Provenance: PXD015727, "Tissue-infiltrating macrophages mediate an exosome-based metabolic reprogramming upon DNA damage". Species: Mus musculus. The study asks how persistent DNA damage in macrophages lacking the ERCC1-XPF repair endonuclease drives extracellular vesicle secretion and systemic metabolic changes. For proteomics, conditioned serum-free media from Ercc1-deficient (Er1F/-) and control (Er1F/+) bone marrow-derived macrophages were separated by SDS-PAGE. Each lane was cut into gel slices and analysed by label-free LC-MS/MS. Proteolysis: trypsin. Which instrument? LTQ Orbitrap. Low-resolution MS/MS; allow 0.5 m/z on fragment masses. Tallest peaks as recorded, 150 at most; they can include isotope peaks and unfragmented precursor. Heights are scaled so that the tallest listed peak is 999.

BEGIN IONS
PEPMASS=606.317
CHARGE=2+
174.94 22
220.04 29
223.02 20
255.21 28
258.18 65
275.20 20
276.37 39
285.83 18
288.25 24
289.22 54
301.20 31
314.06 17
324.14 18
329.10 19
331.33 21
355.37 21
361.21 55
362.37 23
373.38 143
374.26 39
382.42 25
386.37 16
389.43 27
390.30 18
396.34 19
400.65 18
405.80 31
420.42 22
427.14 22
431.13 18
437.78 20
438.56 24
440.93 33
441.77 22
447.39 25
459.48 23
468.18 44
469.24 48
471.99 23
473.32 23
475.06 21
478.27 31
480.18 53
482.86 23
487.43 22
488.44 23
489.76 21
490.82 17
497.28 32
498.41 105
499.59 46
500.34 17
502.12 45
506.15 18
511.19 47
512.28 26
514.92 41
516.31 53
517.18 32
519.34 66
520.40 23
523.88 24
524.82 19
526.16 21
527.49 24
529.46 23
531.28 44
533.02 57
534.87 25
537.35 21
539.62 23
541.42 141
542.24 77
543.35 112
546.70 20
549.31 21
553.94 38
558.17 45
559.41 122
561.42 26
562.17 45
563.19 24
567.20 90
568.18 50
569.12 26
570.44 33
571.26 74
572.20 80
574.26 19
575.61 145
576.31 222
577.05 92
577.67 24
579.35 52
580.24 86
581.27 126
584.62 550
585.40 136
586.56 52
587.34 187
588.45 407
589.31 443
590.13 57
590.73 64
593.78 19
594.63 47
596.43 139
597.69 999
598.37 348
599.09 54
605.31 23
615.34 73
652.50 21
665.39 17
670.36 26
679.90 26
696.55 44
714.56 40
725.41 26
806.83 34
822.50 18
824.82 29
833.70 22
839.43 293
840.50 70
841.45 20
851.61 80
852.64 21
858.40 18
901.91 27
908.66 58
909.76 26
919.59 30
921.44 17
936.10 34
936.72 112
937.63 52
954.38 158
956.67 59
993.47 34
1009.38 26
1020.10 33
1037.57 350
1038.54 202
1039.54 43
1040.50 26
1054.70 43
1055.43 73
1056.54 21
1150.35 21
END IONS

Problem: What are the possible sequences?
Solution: TRDNKVHGER (0.99)

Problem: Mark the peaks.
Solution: 355.37 -> b3-H2O, 373.38 -> b3, 374.26 -> b3 iso1, 487.43 -> b4, 498.41 -> y4, 499.59 -> y4 iso1, 597.69 -> parent-H2O²⁺, 696.55 -> b6-H2O, 714.56 -> b6, 839.43 -> y7, 840.50 -> y7 iso1, 851.61 -> b7, 852.64 -> b7 iso1, 908.66 -> b8, 909.76 -> b8 iso1, 936.72 -> y8-H2O, 954.38 -> y8, 1037.57 -> b9, 1038.54 -> b9 iso1

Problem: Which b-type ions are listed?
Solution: b3, b4, b6, b7, b8 and b9.

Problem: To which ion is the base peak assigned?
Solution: m/z 597.69 is parent-H2O²⁺: the whole peptide after loss of water.

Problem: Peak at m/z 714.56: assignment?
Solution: At m/z 714.56: b6, corresponding to the first 6 residues (TRDNKV), charge 1+.